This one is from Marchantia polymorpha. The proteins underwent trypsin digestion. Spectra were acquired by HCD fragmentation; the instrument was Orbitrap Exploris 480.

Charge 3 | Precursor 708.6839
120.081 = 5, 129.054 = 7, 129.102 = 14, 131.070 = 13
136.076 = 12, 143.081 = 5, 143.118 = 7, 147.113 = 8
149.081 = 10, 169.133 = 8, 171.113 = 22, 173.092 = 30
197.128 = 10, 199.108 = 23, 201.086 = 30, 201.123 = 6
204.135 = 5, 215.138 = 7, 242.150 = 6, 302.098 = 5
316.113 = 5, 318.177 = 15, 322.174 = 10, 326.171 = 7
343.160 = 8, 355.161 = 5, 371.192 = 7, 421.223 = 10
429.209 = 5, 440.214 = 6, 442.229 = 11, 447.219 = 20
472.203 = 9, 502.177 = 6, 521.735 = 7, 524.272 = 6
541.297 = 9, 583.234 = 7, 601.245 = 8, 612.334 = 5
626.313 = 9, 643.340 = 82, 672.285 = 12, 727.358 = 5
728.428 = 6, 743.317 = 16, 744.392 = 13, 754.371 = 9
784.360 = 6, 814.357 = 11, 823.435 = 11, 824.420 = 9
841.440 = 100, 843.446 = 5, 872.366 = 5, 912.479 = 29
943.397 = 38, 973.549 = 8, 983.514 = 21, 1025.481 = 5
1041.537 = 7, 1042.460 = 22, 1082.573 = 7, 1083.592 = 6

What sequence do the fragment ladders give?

With a charge of 3+, the precursor at m/z 708.6839 amounts to 2123.030 Da as a neutral molecule.

Start at 19.018 (water plus a proton) and follow the y series from the C-terminus:
y1 147.113: +128.095 = K
y2 204.135: +57.022 = G
y3 318.177: +114.042 = N
y4 447.219: +129.042 = E
y6 643.340: +196.121 = a gap that fits P + V (order open)
y7 744.392: +101.052 = T
y8 841.440: +97.048 = P
y9 912.479: +71.039 = A
y10 983.514: +71.035 = A
y11 1082.573: +99.059 = V
Mass difference, last y ion to MH+: 1041.46 = an unassigned stretch

Take a proton (1.007) as the start and read the b series from the N-terminus:
b2 201.086: +200.079 = a gap that fits A + E (order open)
b3 316.113: +115.027 = D
b 502.177: +186.064 = a gap that fits W, or A + D, or E + G (order open)
b 601.245: +99.068 = V
b 672.285: +71.040 = A
b 743.317: +71.032 = A
b 814.357: +71.040 = A
b 943.397: +129.040 = E
b 1042.460: +99.063 = V

Reading, N- to C-terminus: {200.079}D{186.064}VAAAEVVAAPT{196.121}ENGK (unresolved stretches are given as masses).

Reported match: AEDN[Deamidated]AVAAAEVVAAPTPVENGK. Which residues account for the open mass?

AE accounts for the 200.079 gap (calc. 200.080).
N[Deamidated]A accounts for the 186.064 gap (calc. 186.064).
PV accounts for the 196.121 gap (calc. 196.121).
The peptide's calculated mass is 2123.038 Da.

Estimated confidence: 98%
Identified fragments: 841.440 [y8]; 643.340 [y6]; 943.397 [b10]; 173.092 [a2]; 201.086 [b2]; 912.479 [y9]; 199.108 [int(PT)]; 1042.460 [b11]; 171.113 [int(AV)]; 983.514 [y10]; 447.219 [y4]; 743.317 [b8]; 318.177 [y3]; 129.102 [y1-18]; 744.392 [y7]; 672.285 [b7]; 814.357 [b9]; 823.435 [y8-18]; 322.174 [y6(2+)]; 197.128 [int(PV)]; 421.223 [y8(2+)]; 626.313 [y6-17]; 824.420 [y8-17]; 343.160 [int(VEN)]; 147.113 [y1]; 169.133 [int(PV-28)]; 601.245 [b6]; 583.234 [b6-18]; 1082.573 [y11]; 326.171 [int(PVE)]; 371.192 [int(AAEV)]; 143.118 [int(AV-28)]; 502.177 [b5]; 524.272 [int(PTPVE)]; 440.214 [int(PVEN)]; 242.150 [int(AVA)]; 727.358 [y7-17]; 429.209 [y4-18]; 143.081 [int(AA)]; 302.098 [int(DN[Deamidated]A)]; 316.113 [b3]; 204.135 [y2]